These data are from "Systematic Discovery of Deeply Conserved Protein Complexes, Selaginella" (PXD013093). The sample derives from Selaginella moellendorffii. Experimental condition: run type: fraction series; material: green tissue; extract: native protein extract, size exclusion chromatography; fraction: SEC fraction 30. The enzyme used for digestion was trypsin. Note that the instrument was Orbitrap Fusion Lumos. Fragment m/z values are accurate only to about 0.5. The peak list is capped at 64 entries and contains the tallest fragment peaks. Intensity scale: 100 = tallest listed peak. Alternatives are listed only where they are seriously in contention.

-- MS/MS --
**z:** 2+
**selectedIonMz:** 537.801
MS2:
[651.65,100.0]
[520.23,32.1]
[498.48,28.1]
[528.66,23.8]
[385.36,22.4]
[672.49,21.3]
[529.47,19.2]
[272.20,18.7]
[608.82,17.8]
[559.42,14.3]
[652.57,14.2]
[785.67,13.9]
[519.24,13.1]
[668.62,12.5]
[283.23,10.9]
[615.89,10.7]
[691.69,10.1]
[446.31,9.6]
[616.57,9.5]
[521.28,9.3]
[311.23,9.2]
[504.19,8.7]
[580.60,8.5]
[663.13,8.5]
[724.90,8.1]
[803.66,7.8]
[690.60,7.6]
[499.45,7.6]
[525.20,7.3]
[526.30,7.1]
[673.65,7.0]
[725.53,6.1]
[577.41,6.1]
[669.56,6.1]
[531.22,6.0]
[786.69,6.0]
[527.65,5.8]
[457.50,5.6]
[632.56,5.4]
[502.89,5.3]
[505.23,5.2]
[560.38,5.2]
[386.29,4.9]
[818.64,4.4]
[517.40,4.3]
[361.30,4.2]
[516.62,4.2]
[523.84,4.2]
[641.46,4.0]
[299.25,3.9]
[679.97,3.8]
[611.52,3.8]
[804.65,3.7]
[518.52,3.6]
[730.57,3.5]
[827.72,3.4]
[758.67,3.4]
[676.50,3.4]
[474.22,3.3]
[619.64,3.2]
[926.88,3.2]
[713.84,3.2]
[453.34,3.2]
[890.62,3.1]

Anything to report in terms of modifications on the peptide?
None to report.

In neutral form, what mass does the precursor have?
By the relation M = (m/z − 1.00728) × 2, M is 1073.587 Da.

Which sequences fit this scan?
EGGYGIIIPR, very strong

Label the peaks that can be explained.
y2 +PR = 272.20 | y3 +I = 385.36 | y4 +I = 498.48 | y5 +I = 611.52 | y6 +G = 668.62 | b6 = 577.41 | b7 +I = 690.60 | b8 +I = 803.66 | y6-NH3 = 651.65 | b5-H2O = 446.31 | b6-H2O = 559.42 | b7-H2O = 672.49 | y3 13C = 386.29 | y4 13C = 499.45 | b6-H2O 13C = 560.38 | y6-NH3 13C = 652.57 | y6 13C = 669.56 | b7-H2O 13C = 673.65 | b8 13C = 804.65

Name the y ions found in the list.
y2, y3, y4, y5 and y6.

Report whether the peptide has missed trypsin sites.
It has none.

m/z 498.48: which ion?
Assignment for m/z 498.48: y4, i.e. the last 4 residues (IIPR), charge 1+.

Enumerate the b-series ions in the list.
b6, b7 and b8.